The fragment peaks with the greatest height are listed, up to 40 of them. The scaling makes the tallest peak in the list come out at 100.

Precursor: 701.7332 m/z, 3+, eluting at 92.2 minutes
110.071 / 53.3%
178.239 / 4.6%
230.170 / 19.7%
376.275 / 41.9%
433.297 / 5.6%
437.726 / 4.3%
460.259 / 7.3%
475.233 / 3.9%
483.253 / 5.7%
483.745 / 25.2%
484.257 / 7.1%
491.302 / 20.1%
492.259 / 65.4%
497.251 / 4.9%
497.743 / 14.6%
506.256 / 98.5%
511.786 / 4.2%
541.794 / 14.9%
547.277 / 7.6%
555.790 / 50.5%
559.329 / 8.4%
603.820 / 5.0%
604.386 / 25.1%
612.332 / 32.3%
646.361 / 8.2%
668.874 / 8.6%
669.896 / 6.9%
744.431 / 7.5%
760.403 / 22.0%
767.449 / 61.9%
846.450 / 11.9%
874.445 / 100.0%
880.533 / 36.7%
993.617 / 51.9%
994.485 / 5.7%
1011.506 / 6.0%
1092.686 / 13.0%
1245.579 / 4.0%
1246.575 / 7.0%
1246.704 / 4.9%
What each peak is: 110.071 (imm(H)) | 230.170 (whole tag) | 376.275 (y1) | 460.259 (b2) | 491.302 (y2) | 497.251 (b7-H2O^2) | 497.743 (b7-NH3^2) | 506.256 (b7^2) | 547.277 (b8-NH3^2) | 555.790 (b8^2) | 559.329 (b3) | 603.820 (b9-NH3^2) | 604.386 (y3) | 612.332 (b9^2) | 646.361 (b4) | 668.874 (b10^2) | 760.403 (b5) | 767.449 (y4) | 846.450 (a6) | 874.445 (b6) | 880.533 (y5) | 993.617 (y6) | 994.485 (b7-NH3) | 1011.506 (b7) | 1092.686 (y7)
Rank 1: [+229.1629]-TEVSNNHVLIYLDK[+229.1629] [99%]
Mods: a TMT 6/10/11-plex tag on the N-terminus and a TMT 6/10/11-plex tag on K14 | Calculated monoisotopic mass: 2102.1777 Da | Intensity explained: 81% | Cleavages seen: 12 of 13 | Precursor neutral mass: 2102.178 Da

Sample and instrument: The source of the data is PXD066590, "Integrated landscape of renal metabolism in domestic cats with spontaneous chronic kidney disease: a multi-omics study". The sample was obtained from Felis catus. The sample: material: kidney medulla. Protein digestion was performed with trypsin. Source instrument: Orbitrap Fusion Lumos.